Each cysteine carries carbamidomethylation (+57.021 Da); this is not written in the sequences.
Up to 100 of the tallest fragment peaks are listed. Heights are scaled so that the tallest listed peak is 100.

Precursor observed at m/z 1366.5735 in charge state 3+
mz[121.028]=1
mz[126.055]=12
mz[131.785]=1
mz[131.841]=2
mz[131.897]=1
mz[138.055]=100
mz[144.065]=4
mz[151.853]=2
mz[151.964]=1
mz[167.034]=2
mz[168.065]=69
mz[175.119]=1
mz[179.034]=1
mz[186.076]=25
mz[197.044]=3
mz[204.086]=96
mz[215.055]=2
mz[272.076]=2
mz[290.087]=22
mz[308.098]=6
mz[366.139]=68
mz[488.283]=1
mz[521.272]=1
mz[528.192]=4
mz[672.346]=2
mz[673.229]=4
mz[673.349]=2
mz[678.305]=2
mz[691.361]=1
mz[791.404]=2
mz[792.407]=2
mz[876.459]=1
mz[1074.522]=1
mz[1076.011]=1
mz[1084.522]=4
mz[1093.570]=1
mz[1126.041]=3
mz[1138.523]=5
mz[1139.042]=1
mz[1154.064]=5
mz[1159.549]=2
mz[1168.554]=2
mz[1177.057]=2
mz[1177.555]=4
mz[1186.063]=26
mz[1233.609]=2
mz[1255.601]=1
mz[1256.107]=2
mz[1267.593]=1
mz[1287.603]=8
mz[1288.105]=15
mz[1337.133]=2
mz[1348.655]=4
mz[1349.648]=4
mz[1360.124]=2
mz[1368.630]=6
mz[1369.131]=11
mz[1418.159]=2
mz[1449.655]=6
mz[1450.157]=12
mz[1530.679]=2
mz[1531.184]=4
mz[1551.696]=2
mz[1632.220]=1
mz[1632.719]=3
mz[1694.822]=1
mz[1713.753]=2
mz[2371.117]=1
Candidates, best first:
* YKGTAGNALM(ox)DGASQLVGEN(HexNAc4Hex5NeuGc1)R, probability 90%
Formula: C162H265N33O87S
Matched intensity: 84%
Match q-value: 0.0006
From protein: Fibrinogen beta chain (Fgb, Q8K0E8)
Residues: 365-385
Taxon: Mus musculus
Precursor neutral mass: 4096.699 Da
Fragment matches:
ox HexNAc fragment	138.055
ox HexNAc fragment	144.065
ox HexNAc-2H2O	168.065
y1	175.119
ox HexNAc-H2O	186.076
ox HexNAc	204.086
ox NeuGc-H2O	290.087
ox NeuGc	308.098
ox HexHexNAc	366.139
b5	521.272
ox Hex2HexNAc	528.192
b9	876.459
b11-64	1074.522
Y0^2	1084.522
b11	1138.523
Y1^2	1186.063
Y2^2	1287.603
Y2^2 isotope	1288.105
Y3^2	1368.630
Y3^2 isotope	1369.131
Y4^2	1449.655
Y4^2 isotope	1450.157
Y5^2	1530.679
Y5^2 isotope	1531.184
Y1	2371.117

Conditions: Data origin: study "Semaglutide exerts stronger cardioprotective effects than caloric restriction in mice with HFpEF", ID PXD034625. Sample organism: Mus musculus. Proteins from plasma digested with trypsin, peptides fractionated offline (Dionex Ultimate 3000), separated by Easy-nLC 1200 and measured on Orbitrap Exploris 480 or Q Exactive HF; DDA library runs, DIA for samples. Experimental condition: material: blood plasma. Enzyme: trypsin. Fragmentation technique: HCD.